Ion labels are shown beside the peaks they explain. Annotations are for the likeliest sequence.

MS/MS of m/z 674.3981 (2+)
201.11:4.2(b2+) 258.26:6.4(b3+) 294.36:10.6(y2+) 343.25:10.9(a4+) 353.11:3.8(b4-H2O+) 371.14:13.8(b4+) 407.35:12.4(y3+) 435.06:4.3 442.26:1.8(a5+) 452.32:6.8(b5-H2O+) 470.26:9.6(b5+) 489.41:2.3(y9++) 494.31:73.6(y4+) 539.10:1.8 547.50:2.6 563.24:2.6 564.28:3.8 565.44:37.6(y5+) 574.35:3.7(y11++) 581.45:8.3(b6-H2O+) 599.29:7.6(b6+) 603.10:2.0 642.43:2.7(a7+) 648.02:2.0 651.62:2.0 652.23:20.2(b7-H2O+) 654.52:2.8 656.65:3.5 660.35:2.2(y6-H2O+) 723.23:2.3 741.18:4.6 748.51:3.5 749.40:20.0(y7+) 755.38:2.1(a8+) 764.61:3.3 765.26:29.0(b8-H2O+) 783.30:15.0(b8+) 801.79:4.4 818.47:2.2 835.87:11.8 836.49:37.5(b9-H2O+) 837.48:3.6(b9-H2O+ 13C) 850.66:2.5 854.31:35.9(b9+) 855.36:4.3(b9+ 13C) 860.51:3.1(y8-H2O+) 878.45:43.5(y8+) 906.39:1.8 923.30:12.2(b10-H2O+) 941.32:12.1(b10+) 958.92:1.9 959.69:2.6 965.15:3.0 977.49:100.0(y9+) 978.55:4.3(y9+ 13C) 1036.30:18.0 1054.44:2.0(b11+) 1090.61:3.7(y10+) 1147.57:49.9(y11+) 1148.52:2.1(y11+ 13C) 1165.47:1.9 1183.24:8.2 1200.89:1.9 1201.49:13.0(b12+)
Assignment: SIGIVEALASIFK
Reliability: secure
Mods: none | Molecular formula: C63H106N14O18 | Explained intensity: 86% | Bonds covered: 10 of 12 | Order not shown by the fragments: S1-I2, A7-L8

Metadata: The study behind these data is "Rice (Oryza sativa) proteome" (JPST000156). The sample is from Oryza sativa. Conditions of this sample: material: undifferentiated cultured cells; extract: tryptic digest. Proteins were proteolysed with trypsin. Measured on LTQ Orbitrap. Low-resolution MS/MS; allow 0.5 m/z on fragment masses.